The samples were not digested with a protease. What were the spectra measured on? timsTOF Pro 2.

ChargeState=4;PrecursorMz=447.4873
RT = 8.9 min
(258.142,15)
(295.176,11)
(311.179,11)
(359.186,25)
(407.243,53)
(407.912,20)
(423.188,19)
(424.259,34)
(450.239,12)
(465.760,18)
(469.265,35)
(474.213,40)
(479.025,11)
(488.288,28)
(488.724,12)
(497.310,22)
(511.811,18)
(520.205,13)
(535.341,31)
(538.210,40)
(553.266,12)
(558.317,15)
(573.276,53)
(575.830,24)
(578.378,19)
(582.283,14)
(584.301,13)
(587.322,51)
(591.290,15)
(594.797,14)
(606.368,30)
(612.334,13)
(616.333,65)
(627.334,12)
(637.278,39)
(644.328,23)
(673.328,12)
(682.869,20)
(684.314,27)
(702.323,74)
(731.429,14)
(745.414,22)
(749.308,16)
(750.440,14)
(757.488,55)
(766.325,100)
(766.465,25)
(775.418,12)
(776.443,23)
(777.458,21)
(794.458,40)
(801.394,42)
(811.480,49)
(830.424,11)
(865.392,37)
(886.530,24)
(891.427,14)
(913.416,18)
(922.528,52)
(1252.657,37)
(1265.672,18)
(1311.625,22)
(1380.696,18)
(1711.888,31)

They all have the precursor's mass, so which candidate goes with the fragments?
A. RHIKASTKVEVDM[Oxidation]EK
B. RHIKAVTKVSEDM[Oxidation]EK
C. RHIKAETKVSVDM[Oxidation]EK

It is A, RHIKASTKVEVDM[Oxidation]EK.

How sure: confident, 99%
Marked peaks:
* 258.142 = y2-H2O
* 295.176 = b5-NH3²⁺
* 359.186 = y3-CH4SO
* 407.243 = b3
* 423.188 = y3
* 474.213 = y4-CH4SO
* 488.724 = y8-NH3²⁺
* 520.205 = y4-H2O
* 535.341 = b4
* 538.210 = y4
* 573.276 = y5-CH4SO
* 575.830 = b10²⁺
* 578.378 = a5
* 582.283 = y10-H2O²⁺
* 591.290 = y10²⁺
* 606.368 = b5
* 637.278 = y5
* 682.869 = b12²⁺
* 702.323 = y6-CH4SO
* 749.308 = y6-NH3
* 766.325 = y6
* 766.465 = a7
* 776.443 = b7-H2O
* 777.458 = b7-H2O 13C
* 794.458 = b7
* 801.394 = y7-CH4SO
* 865.392 = y7
* 922.528 = b8
* 1380.696 = y12